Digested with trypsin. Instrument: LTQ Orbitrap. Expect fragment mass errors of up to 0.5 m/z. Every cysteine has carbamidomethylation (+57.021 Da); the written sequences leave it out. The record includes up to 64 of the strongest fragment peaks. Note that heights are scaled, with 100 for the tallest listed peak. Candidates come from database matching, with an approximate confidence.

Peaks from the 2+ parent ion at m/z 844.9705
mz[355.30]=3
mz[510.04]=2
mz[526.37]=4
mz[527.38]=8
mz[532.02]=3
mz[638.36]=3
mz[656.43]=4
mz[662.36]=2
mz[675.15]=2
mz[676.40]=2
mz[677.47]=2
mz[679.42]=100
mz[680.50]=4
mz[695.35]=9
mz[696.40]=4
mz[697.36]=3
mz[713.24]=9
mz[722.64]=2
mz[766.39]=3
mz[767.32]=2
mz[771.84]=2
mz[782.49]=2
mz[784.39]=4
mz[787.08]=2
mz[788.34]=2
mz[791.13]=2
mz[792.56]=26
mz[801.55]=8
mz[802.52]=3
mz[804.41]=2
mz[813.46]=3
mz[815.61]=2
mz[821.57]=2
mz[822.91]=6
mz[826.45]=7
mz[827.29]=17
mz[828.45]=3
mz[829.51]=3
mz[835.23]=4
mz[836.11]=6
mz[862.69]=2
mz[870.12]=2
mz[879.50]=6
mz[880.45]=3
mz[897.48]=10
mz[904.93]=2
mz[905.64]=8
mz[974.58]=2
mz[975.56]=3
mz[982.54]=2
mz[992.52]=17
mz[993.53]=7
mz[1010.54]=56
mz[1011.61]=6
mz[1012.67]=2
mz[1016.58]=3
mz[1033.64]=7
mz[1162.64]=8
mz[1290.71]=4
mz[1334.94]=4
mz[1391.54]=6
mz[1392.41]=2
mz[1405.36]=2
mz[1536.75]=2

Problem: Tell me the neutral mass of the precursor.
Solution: 1687.926 Da, from (m/z − 1.00728) × 2.

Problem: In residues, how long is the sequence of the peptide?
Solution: Its length is 15 residues.

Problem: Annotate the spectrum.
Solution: [(355.30, "y3"), (679.42, "y6"), (792.56, "y7"), (905.64, "y8"), (1033.64, "y9"), (1162.64, "y10"), (1290.71, "y11"), (801.55, "y14++"), (527.38, "b5"), (656.43, "b6"), (784.39, "b7"), (897.48, "b8"), (1010.54, "b9"), (1536.75, "b14"), (1016.58, "y9-NH3"), (638.36, "b6-H2O"), (766.39, "b7-H2O"), (879.50, "b8-H2O"), (992.52, "b9-H2O"), (836.11, "parent-H2O++"), (680.50, "y6 iso1"), (1011.61, "b9 iso1")]

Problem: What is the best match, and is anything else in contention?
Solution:
- SPLTQEQLIPNLAMK(+6), probability 0.99

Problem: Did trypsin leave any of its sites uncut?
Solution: It has none.

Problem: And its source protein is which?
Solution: E3 ubiquitin-protein ligase CHIP (Stub1, Q9WUD1), residues 274 to 288.

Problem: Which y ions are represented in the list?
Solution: y3, y6, y7, y8, y9, y10, y11 and y14.